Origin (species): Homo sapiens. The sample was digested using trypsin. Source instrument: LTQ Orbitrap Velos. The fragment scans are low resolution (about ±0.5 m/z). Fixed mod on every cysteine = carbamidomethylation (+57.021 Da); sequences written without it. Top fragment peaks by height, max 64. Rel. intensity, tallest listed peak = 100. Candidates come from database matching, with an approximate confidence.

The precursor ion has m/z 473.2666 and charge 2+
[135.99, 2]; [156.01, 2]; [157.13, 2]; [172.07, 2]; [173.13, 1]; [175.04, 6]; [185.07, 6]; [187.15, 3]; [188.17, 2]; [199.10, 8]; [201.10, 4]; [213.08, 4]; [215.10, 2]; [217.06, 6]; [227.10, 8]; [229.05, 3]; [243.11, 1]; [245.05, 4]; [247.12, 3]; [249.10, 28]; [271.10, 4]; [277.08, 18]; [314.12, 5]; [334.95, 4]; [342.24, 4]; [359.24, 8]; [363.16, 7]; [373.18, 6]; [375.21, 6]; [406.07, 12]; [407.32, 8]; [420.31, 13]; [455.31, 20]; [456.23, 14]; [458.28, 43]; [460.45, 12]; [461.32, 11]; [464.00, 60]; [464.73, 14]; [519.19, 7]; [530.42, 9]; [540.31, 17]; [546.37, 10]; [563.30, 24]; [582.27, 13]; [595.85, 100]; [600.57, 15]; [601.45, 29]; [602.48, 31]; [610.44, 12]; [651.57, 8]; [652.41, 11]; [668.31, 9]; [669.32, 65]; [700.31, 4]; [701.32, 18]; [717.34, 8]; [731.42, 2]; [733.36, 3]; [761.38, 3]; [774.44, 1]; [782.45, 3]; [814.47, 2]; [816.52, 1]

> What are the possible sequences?
YLELLER[Label:13C(6)15N(4)] (near certain)

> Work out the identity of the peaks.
{"669.32": "y5", "464.00": "prec-H2O^2", "249.10": "a2", "277.08": "b2", "540.31": "y4", "406.07": "b3", "519.19": "b4", "185.07": "y1", "314.12": "y2", "733.36": "a6", "761.38": "b6", "782.45": "y6"}

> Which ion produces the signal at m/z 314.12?
The peak at m/z 314.12 is the ion y2, which here means the last 2 residues (ER), charge 1+.

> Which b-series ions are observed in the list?
b2, b3, b4 and b6.

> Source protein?
Clustered mitochondria protein homolog (CLUH, O75153), residues 517 to 523.

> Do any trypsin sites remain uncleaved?
Count: 0.